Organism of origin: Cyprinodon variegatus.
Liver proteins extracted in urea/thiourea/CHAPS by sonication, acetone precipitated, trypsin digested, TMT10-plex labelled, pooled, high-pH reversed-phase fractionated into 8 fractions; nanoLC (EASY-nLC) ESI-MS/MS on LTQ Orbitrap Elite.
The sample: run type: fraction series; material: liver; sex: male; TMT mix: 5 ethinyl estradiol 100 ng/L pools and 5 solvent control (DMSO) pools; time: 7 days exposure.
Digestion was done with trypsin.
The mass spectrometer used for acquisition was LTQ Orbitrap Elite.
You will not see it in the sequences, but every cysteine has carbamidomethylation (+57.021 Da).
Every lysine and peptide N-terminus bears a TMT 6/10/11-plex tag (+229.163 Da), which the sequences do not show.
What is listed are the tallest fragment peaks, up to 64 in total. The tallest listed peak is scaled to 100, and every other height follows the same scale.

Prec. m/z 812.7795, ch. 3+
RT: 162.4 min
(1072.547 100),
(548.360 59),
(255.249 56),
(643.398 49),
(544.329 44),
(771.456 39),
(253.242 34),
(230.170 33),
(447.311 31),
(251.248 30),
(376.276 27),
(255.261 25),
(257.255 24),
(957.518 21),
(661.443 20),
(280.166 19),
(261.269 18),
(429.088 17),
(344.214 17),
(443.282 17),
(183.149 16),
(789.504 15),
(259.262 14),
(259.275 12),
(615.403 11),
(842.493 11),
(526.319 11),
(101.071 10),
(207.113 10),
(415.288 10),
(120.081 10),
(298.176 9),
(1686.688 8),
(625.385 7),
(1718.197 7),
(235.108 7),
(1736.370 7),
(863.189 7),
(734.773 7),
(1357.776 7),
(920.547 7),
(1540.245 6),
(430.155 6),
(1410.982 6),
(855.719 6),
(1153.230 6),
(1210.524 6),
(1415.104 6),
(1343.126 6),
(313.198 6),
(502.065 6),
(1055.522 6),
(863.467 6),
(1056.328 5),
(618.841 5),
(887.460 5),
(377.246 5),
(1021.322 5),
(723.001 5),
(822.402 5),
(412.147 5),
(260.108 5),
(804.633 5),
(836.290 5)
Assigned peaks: 1072.547 is b8, 548.360 is y3, 643.398 is b4, 544.329 is b3, 771.456 is b5, 230.170 is cleaved tag, 447.311 is y2, 376.276 is y1, 957.518 is b7, 661.443 is y4, 280.166 is int. PIS-H2O, 344.214 is b1, 443.282 is b2, 789.504 is y5, 615.403 is a4, 842.493 is b6, 526.319 is b3-H2O, 101.071 is Q immonium, 207.113 is int. SF-CO, 415.288 is a2, 120.081 is F immonium, 298.176 is int. PIS, 625.385 is b4-H2O, 235.108 is int. SF, 920.547 is y6, 430.155 is int. QADD, 1055.522 is b8-NH3, 260.108 is int. MQ
Top candidate: NVTVQADDPISFMQLTAK, probability 0.99
Precursor error: +1.3 ppm
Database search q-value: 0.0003
Observed mass: 2435.317 Da
Order not fixed by the main ion series: P9-F12